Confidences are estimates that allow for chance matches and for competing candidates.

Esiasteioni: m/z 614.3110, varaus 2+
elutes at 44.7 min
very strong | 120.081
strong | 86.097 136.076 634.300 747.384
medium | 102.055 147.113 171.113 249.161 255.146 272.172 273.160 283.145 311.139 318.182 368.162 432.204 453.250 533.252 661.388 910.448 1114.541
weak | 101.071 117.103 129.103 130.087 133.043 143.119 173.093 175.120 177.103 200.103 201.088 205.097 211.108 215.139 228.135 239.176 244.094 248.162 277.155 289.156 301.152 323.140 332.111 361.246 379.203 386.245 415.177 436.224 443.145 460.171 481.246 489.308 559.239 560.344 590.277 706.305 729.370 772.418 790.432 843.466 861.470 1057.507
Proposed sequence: IGFYLTTC[+57.0215]PR
Est. probability: 99%
PTMs: carbamidomethylation on C8
Formula: C56H86N14O15S
Calculated monoisotopic mass: 1226.6118 Da
Error: -3.5 ppm
Share of listed intensity explained: 79%
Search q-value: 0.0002
Precursor neutral mass: 1226.607 Da
Stretches of unproven order: none
Labelled peaks:
  120.081 immonium F
  634.300 y5
  747.384 y6
  86.097 immonium L/I
  136.076 immonium Y
  910.448 y7
  283.145 internal-FY-CO
  318.182 b3
  533.252 y4
  368.162 internal-GFY
  171.113 b2
  311.139 internal-FY
  1114.541 y9
  272.172 y2
  255.146 y2-NH3
  453.250 a4
  249.161 internal-YL-CO
  432.204 y3
  177.103 internal-GF-CO
  205.097 internal-GF
  143.119 a2
  175.120 y1
  481.246 b4
  415.177 y3-NH3
  729.370 y6-H2O
  1057.507 y8
  277.155 internal-YL
  133.043 immonium C(cam)
  215.139 internal-LT

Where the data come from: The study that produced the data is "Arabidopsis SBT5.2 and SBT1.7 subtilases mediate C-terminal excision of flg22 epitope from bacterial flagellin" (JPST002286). Recorded for this sample: organism: Arabidopsis thaliana; strain: Columbia; material: submerged culture medium; genotype: wild type; medium: B5 liquid medium with 1% sucrose; extract: Lys-C/trypsin digest. enzyme=trypsin. Mass spectrometer Q Exactive, fragmentation HCD.